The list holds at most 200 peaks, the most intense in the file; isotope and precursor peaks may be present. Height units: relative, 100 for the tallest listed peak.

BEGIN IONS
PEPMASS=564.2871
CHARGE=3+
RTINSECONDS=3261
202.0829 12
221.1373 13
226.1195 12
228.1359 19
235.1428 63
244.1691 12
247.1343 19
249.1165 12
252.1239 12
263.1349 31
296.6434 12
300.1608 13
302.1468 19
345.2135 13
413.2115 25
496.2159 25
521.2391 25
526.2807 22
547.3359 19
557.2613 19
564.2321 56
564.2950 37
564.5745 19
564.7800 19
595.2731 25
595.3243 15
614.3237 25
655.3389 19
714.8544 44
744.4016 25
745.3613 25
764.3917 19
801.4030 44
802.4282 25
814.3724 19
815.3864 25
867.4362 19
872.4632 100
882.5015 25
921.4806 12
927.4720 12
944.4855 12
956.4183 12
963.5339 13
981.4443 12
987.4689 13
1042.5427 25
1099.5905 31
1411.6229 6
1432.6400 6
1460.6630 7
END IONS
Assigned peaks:
- NS internal, 202.0829
- a2, 235.1428
- b2, 263.1349
- y3, 413.2115
- b5, 521.2391
- y13^2, 614.3237
- y5-18, 655.3389
- y15^2, 714.8544
- y6, 744.4016
- y16^2, 764.3917
- b9-18, 801.4030
- y8, 872.4632
- y10, 1042.5427
- y11, 1099.5905
Likeliest peptide: YVNSGAGGLAGAFIHEK
Estimated confidence: 99%
Competing matches: none
Mods: none; Elemental formula: C76H115N21O23; Calculated mass: 1689.8475 Da; Mass error: -4.7 ppm; Cleavages seen: 9 of 16; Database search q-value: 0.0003

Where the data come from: The sample analysed here came from Oncorhynchus mykiss. The sample: material: posterior intestinal mucosa; treatment: mock exposure (sterile tryptic soya broth); time: 3 days post exposure; extract: FASP tryptic digest. Cleavage enzyme: trypsin. What were the spectra measured on? TripleTOF 5600.